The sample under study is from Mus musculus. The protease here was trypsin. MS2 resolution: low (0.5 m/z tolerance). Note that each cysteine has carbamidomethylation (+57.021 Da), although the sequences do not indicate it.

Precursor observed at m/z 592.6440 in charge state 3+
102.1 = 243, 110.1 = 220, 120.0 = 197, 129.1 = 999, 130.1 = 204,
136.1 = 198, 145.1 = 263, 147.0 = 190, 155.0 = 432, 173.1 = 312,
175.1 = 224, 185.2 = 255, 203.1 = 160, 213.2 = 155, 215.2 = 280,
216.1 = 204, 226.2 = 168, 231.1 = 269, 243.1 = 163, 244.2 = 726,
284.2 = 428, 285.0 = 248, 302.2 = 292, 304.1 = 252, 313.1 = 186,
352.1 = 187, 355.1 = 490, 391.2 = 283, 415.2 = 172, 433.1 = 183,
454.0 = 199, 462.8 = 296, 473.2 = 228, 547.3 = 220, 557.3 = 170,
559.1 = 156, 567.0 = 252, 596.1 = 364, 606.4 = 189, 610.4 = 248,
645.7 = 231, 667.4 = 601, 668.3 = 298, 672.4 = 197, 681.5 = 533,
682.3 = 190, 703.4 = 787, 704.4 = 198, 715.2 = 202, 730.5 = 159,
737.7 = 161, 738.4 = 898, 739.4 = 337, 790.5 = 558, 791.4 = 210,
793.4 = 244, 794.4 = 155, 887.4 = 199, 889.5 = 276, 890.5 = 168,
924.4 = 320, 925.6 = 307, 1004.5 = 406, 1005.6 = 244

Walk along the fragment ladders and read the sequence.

Taking the precursor at m/z 592.6440 with its charge of 3+, we get a neutral mass of 1774.910 Da.

y ions read from the C-terminal end; the starting point is water plus a proton (19.018):
y1 147.0: +128.0 = K/Q
y2 244.2: +97.2 = P
y3 391.2: +147.0 = F
y5 606.4: +215.2 = possibly K/Q + S, or N + T
y6 703.4: +97.0 = P
y7 790.5: +87.1 = S
y8 889.5: +99.0 = V
y9 1004.5: +115.0 = D
What is left from the last y ion to MH+: 771.4 = a stretch that the mass alone does not identify

With a proton (1.007) as the starting point, the b ladder from the N-terminus reads:
b2 173.1: +172.1 = possibly A + T, or D + G
b3 302.2: +129.1 = E
b4 415.2: +113.0 = L/I
b6 557.3: +142.1 = maybe A + A
b 887.4: +330.1 = a stretch that the mass alone does not identify

Across the two ladders, b 557.3 to the complement of y 1004.5: 215.1 = possibly K/Q + S, or N + T

These singly charged ions give only part of the sequence: [172.1 Da]EL[142.1 Da][215.1 Da]DVSP[215.2 Da]FP(K/Q). I and L are not distinguished.

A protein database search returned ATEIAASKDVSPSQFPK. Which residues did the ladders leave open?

172.1 Da is AT, whose residues add up to 172.085.
142.1 Da is AA, whose residues add up to 142.074.
215.1 Da is SK, whose residues add up to 215.127.
215.2 Da is SQ, whose residues add up to 215.091.
Whole peptide: calculated 1774.910 Da, measured 1774.910.

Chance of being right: 99%
Explained peaks: y1-H2O+ = 129.1, y6+ = 703.4, y2+ = 244.2, y7+ = 790.5, y13++ = 681.5, b3-H2O+ = 284.2, y9+ = 1004.5, b2+ = 173.1, b3+ = 302.2, y3+ = 391.2, y8+ = 889.5, a2+ = 145.1, y10++ = 567.0, y11++ = 610.4, y9+ 13C = 1005.6, y7+ 13C = 791.4, b9+ = 887.4, y6+ 13C = 704.4, Imm-F = 120.0, y1+ = 147.0, y5+ = 606.4, b4+ = 415.2, b6+ = 557.3, y2-H2O+ = 226.2, y8+ 13C = 890.5